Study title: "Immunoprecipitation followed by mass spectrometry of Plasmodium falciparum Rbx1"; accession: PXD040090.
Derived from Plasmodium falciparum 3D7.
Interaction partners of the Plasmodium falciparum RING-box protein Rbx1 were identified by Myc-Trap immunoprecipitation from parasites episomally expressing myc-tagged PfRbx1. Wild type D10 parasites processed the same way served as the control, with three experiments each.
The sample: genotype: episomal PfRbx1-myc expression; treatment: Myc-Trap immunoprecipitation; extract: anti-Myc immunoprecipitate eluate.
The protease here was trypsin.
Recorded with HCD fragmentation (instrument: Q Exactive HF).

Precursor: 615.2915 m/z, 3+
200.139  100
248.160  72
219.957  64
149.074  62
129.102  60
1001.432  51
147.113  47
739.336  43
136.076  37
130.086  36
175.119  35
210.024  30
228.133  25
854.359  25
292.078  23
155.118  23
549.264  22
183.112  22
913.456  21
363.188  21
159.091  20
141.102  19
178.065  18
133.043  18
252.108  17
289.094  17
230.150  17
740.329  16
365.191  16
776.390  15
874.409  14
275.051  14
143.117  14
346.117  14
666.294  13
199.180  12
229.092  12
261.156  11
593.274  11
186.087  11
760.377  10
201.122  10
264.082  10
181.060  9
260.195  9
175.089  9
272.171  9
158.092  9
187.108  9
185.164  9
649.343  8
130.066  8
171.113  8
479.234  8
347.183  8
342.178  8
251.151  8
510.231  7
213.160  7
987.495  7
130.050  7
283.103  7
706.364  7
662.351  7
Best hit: MC[+57.0215]QGINNLHNIWDTK
Assignment confidence: confident
Chemical formula: C78H122N24O24S2; Matched intensity: 33%; Bonds covered: 8 of 14
Fragment assignments:
- 129.102: y1-H2O
- 130.086: y1-NH3
- 133.043: Imm-C(cam)
- 147.113: y1
- 159.091: Imm-W
- 230.150: y2-H2O
- 248.160: y2
- 264.082: a2
- 292.078: b2
- 342.178: int(INN)
- 346.117: int(C[+57.0215]QG)
- 363.188: y3
- 365.191: int(NLH)
- 479.234: int(NNLH)
- 549.264: y4
- 662.351: y5
- 776.390: y6
- 913.456: y7